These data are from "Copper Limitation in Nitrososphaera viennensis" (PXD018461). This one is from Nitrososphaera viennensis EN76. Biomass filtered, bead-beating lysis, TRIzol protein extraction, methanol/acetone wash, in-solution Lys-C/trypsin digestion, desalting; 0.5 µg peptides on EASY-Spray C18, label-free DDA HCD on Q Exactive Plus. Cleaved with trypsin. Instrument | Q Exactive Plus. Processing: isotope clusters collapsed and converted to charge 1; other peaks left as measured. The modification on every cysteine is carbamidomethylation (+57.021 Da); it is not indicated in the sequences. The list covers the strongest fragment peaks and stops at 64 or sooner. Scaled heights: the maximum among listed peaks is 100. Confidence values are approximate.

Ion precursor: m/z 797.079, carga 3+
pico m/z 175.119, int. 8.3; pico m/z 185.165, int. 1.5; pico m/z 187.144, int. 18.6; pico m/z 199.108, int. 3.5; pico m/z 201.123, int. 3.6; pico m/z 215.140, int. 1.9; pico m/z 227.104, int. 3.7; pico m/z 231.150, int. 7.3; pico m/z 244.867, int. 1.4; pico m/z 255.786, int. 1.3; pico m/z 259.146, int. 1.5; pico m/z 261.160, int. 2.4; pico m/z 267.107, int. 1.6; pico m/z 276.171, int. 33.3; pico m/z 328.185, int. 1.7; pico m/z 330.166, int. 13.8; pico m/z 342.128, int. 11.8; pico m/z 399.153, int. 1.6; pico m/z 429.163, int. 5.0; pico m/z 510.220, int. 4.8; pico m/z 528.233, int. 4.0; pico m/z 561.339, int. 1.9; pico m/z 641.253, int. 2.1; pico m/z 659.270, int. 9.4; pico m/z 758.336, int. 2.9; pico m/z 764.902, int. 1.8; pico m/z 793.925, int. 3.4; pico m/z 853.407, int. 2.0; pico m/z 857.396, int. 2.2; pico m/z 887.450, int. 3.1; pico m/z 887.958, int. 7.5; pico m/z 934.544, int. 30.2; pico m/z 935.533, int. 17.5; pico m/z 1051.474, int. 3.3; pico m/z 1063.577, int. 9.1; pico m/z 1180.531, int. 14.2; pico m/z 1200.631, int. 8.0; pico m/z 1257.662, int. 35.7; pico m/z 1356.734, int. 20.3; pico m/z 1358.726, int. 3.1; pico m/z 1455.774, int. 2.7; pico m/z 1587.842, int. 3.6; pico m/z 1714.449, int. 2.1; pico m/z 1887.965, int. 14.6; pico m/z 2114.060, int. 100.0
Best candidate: FKPEDSVMVVGHEPYLSSLVR (secure, 99%)
Formula: C108H169N27O32S | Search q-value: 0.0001 | Protein: Putative enzyme (NVIE_020830, A0A060HIE7) | Species: Nitrososphaera viennensis | Order taken from the database: F1-K2, P3-E4, D5-V7, P14-L16, S17-V20
Peak labels: 175.12 y1, 199.11 internal PE-CO, 201.12 internal LS, 227.10 internal PE, 259.15 b2-NH3, 267.11 internal HE, 276.17 b2, 342.13 internal PED, 429.16 internal PEDS, 528.23 internal PEDSV, 561.34 y5, 659.27 internal PEDSVM, 793.93 y14++, 934.54 y8, 1063.58 y9, 1200.63 y10, 1257.66 y11, 1356.73 y12, 1455.77 y13, 1887.97 y17, 2114.06 y19